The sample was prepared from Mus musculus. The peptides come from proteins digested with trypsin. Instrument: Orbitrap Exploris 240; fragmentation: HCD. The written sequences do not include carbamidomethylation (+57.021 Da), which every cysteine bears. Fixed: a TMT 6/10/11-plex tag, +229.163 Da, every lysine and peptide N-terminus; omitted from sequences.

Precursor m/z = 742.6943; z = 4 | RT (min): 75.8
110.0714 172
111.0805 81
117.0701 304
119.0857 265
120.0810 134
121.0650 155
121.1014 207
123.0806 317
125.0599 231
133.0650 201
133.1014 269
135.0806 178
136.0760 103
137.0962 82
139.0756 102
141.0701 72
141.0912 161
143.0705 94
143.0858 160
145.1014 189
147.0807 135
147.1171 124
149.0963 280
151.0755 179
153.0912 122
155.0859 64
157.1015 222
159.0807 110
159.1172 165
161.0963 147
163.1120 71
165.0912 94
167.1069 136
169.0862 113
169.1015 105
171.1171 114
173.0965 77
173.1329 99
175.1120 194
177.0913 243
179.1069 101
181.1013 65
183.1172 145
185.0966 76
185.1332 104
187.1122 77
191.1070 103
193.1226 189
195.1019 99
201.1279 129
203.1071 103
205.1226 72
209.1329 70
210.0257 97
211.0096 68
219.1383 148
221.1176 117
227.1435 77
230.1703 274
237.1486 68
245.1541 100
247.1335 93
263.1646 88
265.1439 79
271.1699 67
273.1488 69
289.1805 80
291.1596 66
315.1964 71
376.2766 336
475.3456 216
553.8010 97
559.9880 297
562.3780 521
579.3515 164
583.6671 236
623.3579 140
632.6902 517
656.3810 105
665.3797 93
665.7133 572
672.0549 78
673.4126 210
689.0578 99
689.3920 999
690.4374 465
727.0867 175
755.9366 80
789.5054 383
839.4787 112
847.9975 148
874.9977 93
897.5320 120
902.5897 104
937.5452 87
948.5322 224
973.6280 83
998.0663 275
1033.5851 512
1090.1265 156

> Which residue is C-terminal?
K (lysine).

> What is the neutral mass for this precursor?
2966.748 Da, where the mass equals 4 times (m/z − 1.00728).

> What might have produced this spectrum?
KEMSGDVKDAFVAIVQSVK
Conf.: 0.99

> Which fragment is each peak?
imm F at 120.0810 | cleaved tag at 230.1703 | y_1 at 376.2766 | y_2 at 475.3456 | b_6++ at 553.8010 | b_9+++ at 559.9880 | y_3 at 562.3780 | b_10+++ at 583.6671 | b_11+++ at 632.6902 | b_12+++ at 665.7133 | y_4-NH3 at 673.4126 | b_13+++ at 689.3920 | y_4 at 690.4374 | b_14+++ at 727.0867 | y_5 at 789.5054 | b_9++ at 839.4787 | b_10++ at 874.9977 | y_6 at 902.5897 | b_11++ at 948.5322 | y_7 at 973.6280 | b_12++ at 998.0663 | b_13++ at 1033.5851 | b_14++ at 1090.1265

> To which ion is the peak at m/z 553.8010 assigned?
The ion at m/z 553.8010 is b_6++, corresponding to the first 6 residues (KEMSGD), charge 2+.